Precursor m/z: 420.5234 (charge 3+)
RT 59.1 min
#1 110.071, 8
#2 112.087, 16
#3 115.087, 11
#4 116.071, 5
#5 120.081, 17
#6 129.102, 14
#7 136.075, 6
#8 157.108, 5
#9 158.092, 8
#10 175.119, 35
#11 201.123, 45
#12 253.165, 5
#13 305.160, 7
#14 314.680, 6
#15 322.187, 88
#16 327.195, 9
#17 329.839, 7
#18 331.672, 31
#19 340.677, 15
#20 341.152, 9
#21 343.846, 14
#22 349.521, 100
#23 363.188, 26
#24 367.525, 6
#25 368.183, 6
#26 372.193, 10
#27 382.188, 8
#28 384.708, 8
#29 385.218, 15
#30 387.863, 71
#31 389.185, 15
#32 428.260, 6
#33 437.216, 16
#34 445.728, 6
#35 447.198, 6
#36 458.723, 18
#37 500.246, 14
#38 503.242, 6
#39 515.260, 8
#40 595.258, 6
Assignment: DLRDS[+79.9663]RDFR (secure)
PTMs: phosphorylation on S5; Formula: C48H79N18O20P; Theoretical neutral mass: 1258.5456 Da; Matched intensity: 57%; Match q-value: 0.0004; Measured neutral mass: 1258.548 Da; Order taken from the database: D1-R3, S5-R6
What each peak is: 322.187 y2, 387.863 parent-H3PO4^3, 201.123 a2, 175.119 y1, 331.672 y5-H3PO4^2, 363.188 b6-H3PO4^2, 120.081 imm. F, 112.087 imm. R-NH3, 437.216 y3, 389.185 y6-H3PO4^2, 385.218 b3, 500.246 b4, 158.092 y1-NH3, 305.160 y2-NH3, 157.108 y1-H2O

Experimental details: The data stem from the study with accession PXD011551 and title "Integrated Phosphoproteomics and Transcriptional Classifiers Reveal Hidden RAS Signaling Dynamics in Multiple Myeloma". Sample from Homo sapiens. Phosphoproteomics of human multiple myeloma cell lines to study RAS-related signaling. Here two lines, MM.1S and AMO-1, are profiled in three biological replicates each, label-free. The sample: health: multiple myeloma; strain: AMO-1; extract: phosphopeptide enrichment (Fe3+-IMAC). Protein cleavage by trypsin. Mass spectrometer: Q Exactive Plus. Fragmentation method: HCD.